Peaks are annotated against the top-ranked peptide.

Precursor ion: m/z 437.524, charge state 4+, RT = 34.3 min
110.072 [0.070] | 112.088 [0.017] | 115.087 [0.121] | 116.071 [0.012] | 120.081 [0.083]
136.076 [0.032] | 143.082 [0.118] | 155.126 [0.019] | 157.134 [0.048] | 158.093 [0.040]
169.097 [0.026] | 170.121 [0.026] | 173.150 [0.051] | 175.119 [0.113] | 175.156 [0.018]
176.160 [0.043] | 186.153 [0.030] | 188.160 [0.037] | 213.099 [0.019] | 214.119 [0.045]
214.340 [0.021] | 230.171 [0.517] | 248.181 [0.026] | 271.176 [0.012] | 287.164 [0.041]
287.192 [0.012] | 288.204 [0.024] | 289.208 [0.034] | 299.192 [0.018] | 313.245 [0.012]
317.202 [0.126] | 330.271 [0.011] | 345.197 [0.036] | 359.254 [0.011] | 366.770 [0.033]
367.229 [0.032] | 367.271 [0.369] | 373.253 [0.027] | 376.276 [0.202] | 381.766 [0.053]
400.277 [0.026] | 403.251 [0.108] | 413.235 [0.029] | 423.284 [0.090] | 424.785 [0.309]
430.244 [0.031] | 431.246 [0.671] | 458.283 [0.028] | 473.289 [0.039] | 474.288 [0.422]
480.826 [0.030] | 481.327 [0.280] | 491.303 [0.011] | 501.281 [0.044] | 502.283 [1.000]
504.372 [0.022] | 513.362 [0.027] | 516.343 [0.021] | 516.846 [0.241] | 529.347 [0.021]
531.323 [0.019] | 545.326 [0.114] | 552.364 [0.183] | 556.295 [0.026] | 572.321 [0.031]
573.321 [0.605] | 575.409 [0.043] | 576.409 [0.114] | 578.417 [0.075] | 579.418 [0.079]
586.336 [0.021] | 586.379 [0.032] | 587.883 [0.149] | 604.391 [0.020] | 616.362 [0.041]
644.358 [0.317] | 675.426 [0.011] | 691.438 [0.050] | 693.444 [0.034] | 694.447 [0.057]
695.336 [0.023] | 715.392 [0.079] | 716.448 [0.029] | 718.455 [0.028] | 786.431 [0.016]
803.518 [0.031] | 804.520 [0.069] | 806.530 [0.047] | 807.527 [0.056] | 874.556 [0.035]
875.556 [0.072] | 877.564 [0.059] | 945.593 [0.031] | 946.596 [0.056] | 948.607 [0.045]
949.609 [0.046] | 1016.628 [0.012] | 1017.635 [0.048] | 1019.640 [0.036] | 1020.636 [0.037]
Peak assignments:
ion	m/z
b3	502.283
b2	431.246
b4	573.321
tag ion	230.171
a3	474.288
y2^2+	367.271
b5	644.358
y3^2+	424.785
y4^2+	481.327
y5^2+	516.846
y1	376.276
y6^2+	552.364
y7^2+	587.883
b1	317.202
int(AA-CO)	115.087
int(AA)	143.082
a4	545.326
a2	403.251
b6	715.392
int(AAA)	214.119
a5	616.362
a1	289.208
int(LDK[+229.1629])	586.379
b2-H2O	413.235
b4-NH3	556.295
b7	786.431
y1-NH3	359.254
Assignment: [+229.1629]-SNAAAAALDK[+229.1629]K[+229.1629] 0.99
Monoisotopic mass: 1746.0608 Da; Explained intensity: 69%; Bond coverage: 10 of 10; Residues whose order the peaks leave open: none

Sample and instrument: Origin (species): Mus musculus. Recorded for this sample: material: skeletal muscle. The proteins were cleaved with trypsin. The mass spectrometer was Q Exactive HF.